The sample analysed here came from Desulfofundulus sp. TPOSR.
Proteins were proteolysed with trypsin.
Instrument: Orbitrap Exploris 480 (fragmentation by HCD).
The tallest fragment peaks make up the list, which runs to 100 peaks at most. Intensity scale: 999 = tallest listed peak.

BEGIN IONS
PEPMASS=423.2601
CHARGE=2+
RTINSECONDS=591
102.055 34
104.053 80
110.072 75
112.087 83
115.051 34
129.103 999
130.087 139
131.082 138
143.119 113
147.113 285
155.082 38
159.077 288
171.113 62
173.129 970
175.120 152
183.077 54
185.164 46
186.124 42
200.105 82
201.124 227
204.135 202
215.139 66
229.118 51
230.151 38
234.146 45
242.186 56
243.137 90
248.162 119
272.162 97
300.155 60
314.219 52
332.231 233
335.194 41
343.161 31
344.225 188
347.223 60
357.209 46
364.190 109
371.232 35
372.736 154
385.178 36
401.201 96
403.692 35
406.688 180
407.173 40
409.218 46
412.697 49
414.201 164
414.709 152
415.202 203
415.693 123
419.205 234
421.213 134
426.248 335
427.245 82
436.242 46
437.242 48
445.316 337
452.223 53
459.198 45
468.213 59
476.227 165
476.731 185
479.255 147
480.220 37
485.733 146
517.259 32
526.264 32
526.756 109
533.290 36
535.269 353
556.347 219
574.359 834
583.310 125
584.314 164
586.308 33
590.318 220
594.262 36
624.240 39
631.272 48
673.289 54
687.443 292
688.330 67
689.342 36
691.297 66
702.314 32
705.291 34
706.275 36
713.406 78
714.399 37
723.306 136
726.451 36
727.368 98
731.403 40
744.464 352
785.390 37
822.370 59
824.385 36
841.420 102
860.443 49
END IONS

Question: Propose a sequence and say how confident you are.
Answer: TGIEIKGK
Posterior probability: 99%

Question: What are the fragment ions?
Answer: 102.06 -> imm. E, 129.10 -> y1-H2O, 130.09 -> y1-NH3, 131.08 -> a2, 147.11 -> y1, 159.08 -> b2, 186.12 -> y2-H2O, 204.14 -> y2, 272.16 -> b3, 300.16 -> internal GIE, 314.22 -> y3-H2O, 332.23 -> y3, 344.23 -> y6(2+), 371.23 -> internal EIK, 372.74 -> y7(2+), 401.20 -> b4, 445.32 -> y4, 556.35 -> y5-H2O, 574.36 -> y5, 687.44 -> y6, 726.45 -> y7-H2O, 744.46 -> y7

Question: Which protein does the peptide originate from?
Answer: Bifunctional protein FolD (folD, A0A1M6I5N1, Desulfofundulus thermosubterraneus), residues 152 to 159.

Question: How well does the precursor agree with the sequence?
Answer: Theory gives m/z 423.2582; the error is then +4.5 ppm.

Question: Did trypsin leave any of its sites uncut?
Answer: 1, C-terminal to K6.

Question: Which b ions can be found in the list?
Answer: b2, b3 and b4.